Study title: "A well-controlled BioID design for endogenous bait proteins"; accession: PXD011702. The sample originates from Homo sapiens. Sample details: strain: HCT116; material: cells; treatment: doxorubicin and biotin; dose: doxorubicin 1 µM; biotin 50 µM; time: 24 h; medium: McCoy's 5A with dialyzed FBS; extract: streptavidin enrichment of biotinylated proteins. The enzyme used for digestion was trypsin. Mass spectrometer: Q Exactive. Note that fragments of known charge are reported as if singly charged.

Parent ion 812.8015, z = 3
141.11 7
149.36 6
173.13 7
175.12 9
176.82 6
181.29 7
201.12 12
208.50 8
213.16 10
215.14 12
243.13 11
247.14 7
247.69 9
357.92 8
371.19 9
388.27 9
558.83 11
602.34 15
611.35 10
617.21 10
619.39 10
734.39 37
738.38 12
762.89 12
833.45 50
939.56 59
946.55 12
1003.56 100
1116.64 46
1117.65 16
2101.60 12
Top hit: LEQGPAAAIGLSLVIGIVM(+15.99)AEVLR (strong)
Mods: oxidation on M19
Elemental formula: C109H190N28O32S
Calculated monoisotopic mass: 2435.3822 Da
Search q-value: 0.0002
Protein's organism: Escherichia coli
Order not shown by the fragments: L1-E2, G4-A8, I9-V14, M19-L23
Peaks accounted for: 173.13 [int(LS-CO)], 175.12 [y1], 201.12 [int(LS)], 213.16 [int(LV)], 215.14 [a2], 243.13 [b2], 371.19 [b3], 558.83 [y10++], 734.39 [y6], 738.38 [b8], 833.45 [y7], 939.56 [y9-CH4SO], 946.55 [y8], 1003.56 [y9], 1116.64 [y10]